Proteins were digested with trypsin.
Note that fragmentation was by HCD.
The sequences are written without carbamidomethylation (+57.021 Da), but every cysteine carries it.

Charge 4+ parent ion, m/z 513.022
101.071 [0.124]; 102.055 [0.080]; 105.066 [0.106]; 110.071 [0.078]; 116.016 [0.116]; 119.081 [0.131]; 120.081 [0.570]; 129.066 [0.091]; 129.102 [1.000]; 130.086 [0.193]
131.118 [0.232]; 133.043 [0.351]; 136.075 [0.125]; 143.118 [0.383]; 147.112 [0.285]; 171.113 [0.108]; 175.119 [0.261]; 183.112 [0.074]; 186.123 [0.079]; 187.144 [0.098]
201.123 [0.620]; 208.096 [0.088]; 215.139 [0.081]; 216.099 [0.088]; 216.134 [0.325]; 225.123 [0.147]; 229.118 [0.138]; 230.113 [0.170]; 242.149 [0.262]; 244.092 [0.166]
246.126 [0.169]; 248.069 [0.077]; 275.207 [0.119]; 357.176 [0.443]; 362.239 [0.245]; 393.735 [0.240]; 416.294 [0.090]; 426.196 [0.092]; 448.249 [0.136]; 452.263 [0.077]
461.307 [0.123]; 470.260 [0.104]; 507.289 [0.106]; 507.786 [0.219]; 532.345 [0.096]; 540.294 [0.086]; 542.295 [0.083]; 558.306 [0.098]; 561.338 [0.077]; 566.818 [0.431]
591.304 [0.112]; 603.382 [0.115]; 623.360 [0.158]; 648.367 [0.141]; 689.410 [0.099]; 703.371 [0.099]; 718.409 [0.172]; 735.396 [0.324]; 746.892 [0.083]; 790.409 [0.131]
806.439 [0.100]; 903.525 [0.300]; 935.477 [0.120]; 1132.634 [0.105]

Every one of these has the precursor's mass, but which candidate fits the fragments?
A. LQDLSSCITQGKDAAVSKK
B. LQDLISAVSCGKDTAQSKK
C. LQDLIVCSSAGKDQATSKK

Best fit: A

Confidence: high, 99%
Explained peaks:
mz,ion
101.071,imm Q
129.102,y1-H2O
130.086,y1-NH3
133.043,imm C(cam)
147.112,y1
225.123,b2-NH3
242.149,b2
275.207,y2
357.176,b3
362.239,y3
452.263,y9^2
461.307,y4
470.260,b4
507.289,y10-H2O^2
507.786,y10-NH3^2
532.345,y5
558.306,y11-NH3^2
566.818,y11^2
603.382,y6
623.360,y12^2
703.371,y13^2
718.409,y7
746.892,y14^2
790.409,y15^2
903.525,y9
1132.634,y11